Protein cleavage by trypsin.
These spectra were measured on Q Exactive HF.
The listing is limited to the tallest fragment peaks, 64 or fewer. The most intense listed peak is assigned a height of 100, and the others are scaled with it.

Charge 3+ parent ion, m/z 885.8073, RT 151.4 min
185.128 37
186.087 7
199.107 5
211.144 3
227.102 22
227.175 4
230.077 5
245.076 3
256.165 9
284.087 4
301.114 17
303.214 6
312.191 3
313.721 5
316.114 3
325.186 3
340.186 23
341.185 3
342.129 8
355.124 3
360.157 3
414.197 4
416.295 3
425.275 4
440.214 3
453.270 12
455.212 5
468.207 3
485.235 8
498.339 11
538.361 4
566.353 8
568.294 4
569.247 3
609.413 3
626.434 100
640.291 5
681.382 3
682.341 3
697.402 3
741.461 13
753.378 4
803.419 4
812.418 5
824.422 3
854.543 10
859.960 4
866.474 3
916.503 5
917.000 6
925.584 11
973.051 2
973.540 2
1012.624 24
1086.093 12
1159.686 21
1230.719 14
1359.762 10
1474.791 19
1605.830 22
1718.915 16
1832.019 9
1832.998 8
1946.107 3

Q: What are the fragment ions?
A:
303.21 → y2
416.30 → y3
626.43 → y5
313.72 → y5²⁺
741.46 → y6
854.54 → y7
925.58 → y8
1012.62 → y9
1159.69 → y10
1230.72 → y11
1359.76 → y12
1474.79 → y13
1605.83 → y14
803.42 → y14²⁺
1718.92 → y15
859.96 → y15²⁺
916.50 → y16²⁺
973.05 → y17²⁺
1086.09 → y19²⁺
185.13 → b2
256.17 → b3
485.24 → b5
824.42 → b8
609.41 → y5-NH3
468.21 → b5-NH3
186.09 → internal AN
199.11 → internal PE-CO
211.14 → internal PL
227.10 → internal PE
227.18 → internal IL
230.08 → internal ND
245.08 → internal DE
301.11 → internal AND
316.11 → internal DEA
340.19 → internal PEI
342.13 → internal DPE
360.16 → internal LMD
414.20 → internal LAND
453.27 → internal PEIL
455.21 → internal DPEI
566.35 → internal PEILL
917.00 → y16²⁺ M+1

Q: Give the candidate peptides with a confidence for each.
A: ALANDPEILLMDEAFSALDPLIRK (0.99)